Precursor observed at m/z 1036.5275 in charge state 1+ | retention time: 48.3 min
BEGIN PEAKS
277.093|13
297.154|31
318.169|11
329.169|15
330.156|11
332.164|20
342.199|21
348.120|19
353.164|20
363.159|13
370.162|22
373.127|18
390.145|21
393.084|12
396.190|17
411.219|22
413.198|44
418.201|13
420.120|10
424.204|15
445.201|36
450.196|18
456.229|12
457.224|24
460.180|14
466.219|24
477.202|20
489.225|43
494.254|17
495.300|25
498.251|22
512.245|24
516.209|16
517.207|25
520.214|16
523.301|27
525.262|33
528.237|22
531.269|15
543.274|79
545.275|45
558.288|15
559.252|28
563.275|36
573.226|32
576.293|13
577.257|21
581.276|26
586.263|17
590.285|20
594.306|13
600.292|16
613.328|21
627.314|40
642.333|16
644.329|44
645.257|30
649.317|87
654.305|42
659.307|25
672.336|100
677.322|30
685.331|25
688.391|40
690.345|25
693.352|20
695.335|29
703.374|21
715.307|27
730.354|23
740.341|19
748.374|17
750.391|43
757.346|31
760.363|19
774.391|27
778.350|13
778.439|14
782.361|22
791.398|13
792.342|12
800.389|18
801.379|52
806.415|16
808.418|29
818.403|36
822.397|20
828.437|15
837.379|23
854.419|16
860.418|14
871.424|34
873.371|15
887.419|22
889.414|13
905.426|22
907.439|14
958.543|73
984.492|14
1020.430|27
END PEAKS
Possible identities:
1. DIINSFQSI | confident, 99%
Elemental formula: C46H73N11O16 | Theoretical neutral mass: 1035.5237 Da | Backbone bonds with an ion: 7 of 8 | Source protein: General transcription factor IIH subunit 1 (GTF2H1, P32780) | Location: 399-407 | Taxon: Homo sapiens | Precursor neutral mass: 1035.520 Da
Assigned peaks: 494.25: y4+, 581.28: y5+, 695.34: y6+, 808.42: y7+, 342.20: b3+, 456.23: b4+, 543.27: b5+, 690.35: b6+, 818.40: b7+, 905.43: b8+, 563.28: y5-H2O+, 677.32: y6-H2O+, 791.40: y7-NH3+, 525.26: b5-H2O+, 672.34: b6-H2O+, 800.39: b7-H2O+, 801.38: b7-NH3+, 887.42: b8-H2O+, 363.16: internal SFQ, 450.20: internal SFQS, 477.20: internal NSFQ

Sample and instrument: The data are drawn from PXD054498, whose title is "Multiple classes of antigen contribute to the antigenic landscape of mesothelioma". organism=Homo sapiens. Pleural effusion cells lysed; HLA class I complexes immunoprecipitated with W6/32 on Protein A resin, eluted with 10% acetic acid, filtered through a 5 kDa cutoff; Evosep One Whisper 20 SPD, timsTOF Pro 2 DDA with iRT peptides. Was there a digestion step? No, the peptides were measured without protease treatment. The peptides were measured on Bruker Daltonics timsTOF series.